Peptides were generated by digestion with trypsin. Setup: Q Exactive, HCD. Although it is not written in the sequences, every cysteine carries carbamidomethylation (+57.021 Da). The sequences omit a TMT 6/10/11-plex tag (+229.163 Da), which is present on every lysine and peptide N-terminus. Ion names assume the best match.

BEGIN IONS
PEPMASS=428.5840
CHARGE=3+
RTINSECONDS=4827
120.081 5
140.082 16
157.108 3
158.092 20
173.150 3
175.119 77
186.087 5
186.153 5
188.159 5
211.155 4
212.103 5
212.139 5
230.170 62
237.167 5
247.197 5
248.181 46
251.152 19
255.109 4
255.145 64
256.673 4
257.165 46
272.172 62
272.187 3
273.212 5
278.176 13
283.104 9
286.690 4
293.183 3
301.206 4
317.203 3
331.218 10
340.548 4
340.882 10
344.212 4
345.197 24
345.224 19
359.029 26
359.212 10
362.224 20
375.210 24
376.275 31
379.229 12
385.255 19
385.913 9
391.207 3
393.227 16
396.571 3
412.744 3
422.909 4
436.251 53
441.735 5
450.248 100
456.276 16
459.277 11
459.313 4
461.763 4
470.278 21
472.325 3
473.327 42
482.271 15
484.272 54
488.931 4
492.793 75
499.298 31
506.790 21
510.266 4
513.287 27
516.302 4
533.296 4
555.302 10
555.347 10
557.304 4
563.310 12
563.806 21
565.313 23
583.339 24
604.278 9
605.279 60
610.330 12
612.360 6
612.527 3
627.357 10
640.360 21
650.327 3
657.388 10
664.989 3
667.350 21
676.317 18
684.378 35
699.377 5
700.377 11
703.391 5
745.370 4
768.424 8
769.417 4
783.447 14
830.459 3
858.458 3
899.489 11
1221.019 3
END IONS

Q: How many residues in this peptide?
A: Length: 9 residues.

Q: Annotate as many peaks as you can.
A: y1-H2O (157.108); y1-NH3 (158.092); y1 (175.119); internal GQ (186.087); intact tag (230.170); b2^2 (251.152); y2-NH3 (255.145); y2 (272.172); a1 (317.203); b1 (345.197); y3 (385.255); b5^2 (393.227); precursor-NH3^3 (422.909); b6-NH3^2 (441.735); b6^2 (450.248); y8-NH3^2 (461.763); y8^2 (470.278); y4-NH3 (482.271); b2-NH3 (484.272); y4 (499.298); b7^2 (506.790); b3-NH3 (583.339); y5-NH3 (610.330); y5 (627.357); b4-NH3 (640.360); b4 (657.388); y6-NH3 (667.350); y6 (684.378); b5-NH3 (768.424); y7 (783.447); b6 (899.489)

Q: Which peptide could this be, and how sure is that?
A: DRVGQNLPR
Probability correct: 99%

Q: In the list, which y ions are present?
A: y1, y2, y3, y4, y5, y6, y7 and y8.

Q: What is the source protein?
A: Protein AAR2 homolog (AAR2, Q9Y312), residues 172 to 180.

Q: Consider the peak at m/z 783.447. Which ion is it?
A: m/z: 783.447 | Ion: y7 | Description: the last 7 residues (VGQNLPR), charge 1+

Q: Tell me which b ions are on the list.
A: b1, b2, b4, b5, b6 and b7.